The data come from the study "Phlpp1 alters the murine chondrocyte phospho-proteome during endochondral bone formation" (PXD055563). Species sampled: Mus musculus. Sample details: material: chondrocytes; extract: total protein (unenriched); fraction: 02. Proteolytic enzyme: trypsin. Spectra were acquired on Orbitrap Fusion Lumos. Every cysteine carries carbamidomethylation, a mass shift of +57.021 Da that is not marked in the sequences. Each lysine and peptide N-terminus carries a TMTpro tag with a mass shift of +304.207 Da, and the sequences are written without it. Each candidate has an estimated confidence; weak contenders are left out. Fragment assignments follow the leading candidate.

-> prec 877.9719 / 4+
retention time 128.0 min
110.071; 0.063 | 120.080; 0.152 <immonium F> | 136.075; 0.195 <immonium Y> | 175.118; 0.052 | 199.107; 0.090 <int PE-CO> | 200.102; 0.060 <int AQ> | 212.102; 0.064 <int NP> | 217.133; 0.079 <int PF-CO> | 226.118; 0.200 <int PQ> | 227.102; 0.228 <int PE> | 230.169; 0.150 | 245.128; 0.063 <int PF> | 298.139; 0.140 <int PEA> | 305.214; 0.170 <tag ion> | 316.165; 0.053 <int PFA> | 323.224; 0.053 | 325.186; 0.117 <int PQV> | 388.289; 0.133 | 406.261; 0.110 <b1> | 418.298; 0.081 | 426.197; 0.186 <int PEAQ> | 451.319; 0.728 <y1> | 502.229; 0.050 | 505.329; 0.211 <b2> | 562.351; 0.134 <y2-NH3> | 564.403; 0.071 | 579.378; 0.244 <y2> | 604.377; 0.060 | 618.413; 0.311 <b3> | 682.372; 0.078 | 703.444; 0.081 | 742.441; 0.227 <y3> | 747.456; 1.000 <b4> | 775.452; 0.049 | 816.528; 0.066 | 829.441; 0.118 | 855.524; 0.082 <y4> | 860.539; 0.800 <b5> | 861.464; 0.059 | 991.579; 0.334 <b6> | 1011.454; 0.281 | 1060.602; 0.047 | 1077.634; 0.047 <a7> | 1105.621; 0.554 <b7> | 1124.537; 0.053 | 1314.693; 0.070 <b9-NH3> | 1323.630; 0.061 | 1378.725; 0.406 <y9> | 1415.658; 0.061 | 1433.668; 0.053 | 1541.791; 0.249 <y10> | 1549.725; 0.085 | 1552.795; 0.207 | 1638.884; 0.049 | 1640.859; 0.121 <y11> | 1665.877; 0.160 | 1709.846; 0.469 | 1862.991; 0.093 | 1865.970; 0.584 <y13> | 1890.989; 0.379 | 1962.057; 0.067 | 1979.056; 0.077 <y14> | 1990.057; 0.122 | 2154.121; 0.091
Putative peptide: TVLELMNPEAQLPQVYPFAADLYQK and a sodium ion in place of a proton (+21.982 Da), position not fixed by the fragments
Assignment confidence: good, 90%
From protein: Ras GTPase-activating-like protein IQGAP1 (Iqgap1, Q9JKF1); Species: Mus musculus